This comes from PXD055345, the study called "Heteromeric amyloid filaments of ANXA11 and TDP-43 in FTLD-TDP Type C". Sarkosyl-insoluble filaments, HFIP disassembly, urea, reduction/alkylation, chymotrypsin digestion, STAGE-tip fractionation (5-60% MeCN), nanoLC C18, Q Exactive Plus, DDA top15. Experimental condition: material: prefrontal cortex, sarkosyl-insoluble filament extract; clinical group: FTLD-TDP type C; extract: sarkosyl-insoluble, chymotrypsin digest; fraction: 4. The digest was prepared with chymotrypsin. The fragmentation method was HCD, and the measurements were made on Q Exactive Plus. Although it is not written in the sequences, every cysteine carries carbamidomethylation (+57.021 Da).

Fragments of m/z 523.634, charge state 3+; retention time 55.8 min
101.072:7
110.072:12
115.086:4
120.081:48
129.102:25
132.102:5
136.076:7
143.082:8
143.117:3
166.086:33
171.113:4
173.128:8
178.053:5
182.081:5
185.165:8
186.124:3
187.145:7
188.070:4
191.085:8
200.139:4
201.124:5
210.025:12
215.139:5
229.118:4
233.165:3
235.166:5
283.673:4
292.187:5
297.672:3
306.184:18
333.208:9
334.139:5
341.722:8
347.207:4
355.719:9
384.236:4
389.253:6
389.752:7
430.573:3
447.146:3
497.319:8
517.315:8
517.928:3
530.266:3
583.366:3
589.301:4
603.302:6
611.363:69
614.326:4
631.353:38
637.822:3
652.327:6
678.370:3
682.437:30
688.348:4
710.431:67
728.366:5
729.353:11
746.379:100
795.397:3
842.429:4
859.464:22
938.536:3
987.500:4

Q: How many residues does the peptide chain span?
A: It has 13 residues.

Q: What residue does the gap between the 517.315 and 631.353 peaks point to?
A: The gap equals 114.038 and corresponds to asparagine (N), which has a residue mass of 114.043.

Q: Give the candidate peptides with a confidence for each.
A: VRQLNVIDNQRTL (0.99)

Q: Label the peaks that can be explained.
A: 101.072 [Imm-Q], 120.081 [b2-NH3 2+], 132.102 [y1], 186.124 [y3-H2O 2+], 201.124 [ID-CO internal], 215.139 [y2-H2O], 229.118 [ID internal], 297.672 [b5-NH3 2+], 306.184 [b5 2+], 347.207 [b6-NH3 2+], 355.719 [b6 2+], 384.236 [b3], 389.253 [y3], 497.319 [b4], 517.315 [y4], 583.366 [a5], 611.363 [b5], 614.326 [y5-NH3], 631.353 [y5], 682.437 [a6], 710.431 [b6], 728.366 [y6-H2O], 729.353 [y6-NH3], 746.379 [y6], 859.464 [y7], 938.536 [b8]

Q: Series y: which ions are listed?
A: y1, y3, y4, y5, y6 and y7.

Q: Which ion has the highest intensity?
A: mz=746.379; ion=y6; description=the last 6 residues (DNQRTL), charge 1+

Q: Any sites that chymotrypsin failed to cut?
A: Yes: after L4 (1 in all).

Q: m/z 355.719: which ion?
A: m/z 355.719 is b6 2+: the first 6 residues (VRQLNV), charge 2+.